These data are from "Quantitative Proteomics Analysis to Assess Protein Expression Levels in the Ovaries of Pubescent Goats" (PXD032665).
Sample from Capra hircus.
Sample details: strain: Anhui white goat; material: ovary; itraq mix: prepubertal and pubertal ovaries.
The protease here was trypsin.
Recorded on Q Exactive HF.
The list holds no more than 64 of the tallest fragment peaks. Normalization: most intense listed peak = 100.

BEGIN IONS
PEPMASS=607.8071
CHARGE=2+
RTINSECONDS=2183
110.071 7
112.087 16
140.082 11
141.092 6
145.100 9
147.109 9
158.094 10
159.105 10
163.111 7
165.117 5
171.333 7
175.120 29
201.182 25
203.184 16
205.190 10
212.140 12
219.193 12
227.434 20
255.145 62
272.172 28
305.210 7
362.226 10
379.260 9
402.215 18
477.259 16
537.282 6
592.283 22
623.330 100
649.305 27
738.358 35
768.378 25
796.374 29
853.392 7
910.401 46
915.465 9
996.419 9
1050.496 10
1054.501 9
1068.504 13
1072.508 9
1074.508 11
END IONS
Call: [iTRAQ8plex]-GDDGFFPR [99%]
Formula: C48[13C]7H79N14[15N]O16 | Theoretical neutral mass: 1213.6034 Da | Precursor error: -3.1 ppm | Explained intensity: 58% | Bonds covered: 7 of 7 | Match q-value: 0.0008 | Order not fixed by the main ion series: none
What each peak is: y1 at 175.120; y2 at 272.172; y5 at 623.330; y6 at 738.358; y7 at 853.392; b2 at 477.259; b3 at 592.283; b4 at 649.305; b5 at 796.374; y1-NH3 at 158.094; y2-NH3 at 255.145; y3-NH3 at 402.215; a5 at 768.378; imm. R-NH3 at 112.087